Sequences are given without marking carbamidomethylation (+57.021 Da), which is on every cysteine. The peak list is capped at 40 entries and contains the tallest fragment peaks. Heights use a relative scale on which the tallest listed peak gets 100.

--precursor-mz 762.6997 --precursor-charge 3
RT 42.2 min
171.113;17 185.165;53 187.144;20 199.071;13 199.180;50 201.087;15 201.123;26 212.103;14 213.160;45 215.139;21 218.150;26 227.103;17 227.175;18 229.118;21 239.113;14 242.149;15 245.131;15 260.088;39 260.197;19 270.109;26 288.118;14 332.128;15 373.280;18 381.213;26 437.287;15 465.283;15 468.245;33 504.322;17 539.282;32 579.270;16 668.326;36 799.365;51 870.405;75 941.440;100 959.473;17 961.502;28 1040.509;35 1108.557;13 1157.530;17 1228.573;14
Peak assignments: [(218.150, "y2+ +AK"), (381.213, "y3+ +Y"), (468.245, "y4+ +S"), (539.282, "y5+ +A"), (668.326, "y6+ +E"), (799.365, "y7+ +M"), (870.405, "y8+ +A"), (941.440, "y9+ +A"), (1040.509, "y10+ +V"), (213.160, "b2+ +VL"), (959.473, "b10+"), (201.123, "y2-NH3+"), (1157.530, "b12-H2O+"), (1228.573, "b13-H2O+"), (185.165, "a2+"), (171.113, "AV internal"), (187.144, "LT-CO internal"), (201.087, "AE internal"), (215.139, "LT internal"), (242.149, "AVA internal"), (270.109, "TGE-H2O internal"), (288.118, "TGE internal"), (332.128, "AME internal")]
Rank 1: VLTTGEGETAESAVAAMEASYAK
Confidence in the match: secure
Mods: none
Chemical formula: C96H156N24O38S
Theoretical neutral mass: 2285.0733 Da
Bonds covered: 11 of 22
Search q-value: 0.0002
Source protein: 2,3-bisphosphoglycerate-independent phosphoglycerate mutase (gpmI, C7GDM9)
Position in protein: 204-226
Protein's organism: Roseburia intestinalis
Measured neutral mass: 2285.077 Da
Stretches of unproven order: V1-L2, T3-A10, E11-A13, A22-K23

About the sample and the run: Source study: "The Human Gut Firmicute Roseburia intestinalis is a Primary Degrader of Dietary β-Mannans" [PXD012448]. The sample comes from Roseburia intestinalis L1-82. The study asks how the gut Firmicute Roseburia intestinalis degrades dietary β-mannans. Cultures grown on YCFA with glucose or acetylated galactoglucomannan (AcGGM) as sole carbon source were compared by label-free proteomics of gel-fractionated proteins. Experimental condition: strain: L1-82; genome: PRJNA30005; medium: YCFA with 0.5% acetylated galactoglucomannan; time: mid-exponential phase. Proteins were proteolysed with trypsin. Fragmentation by HCD; spectra measured on Q Exactive.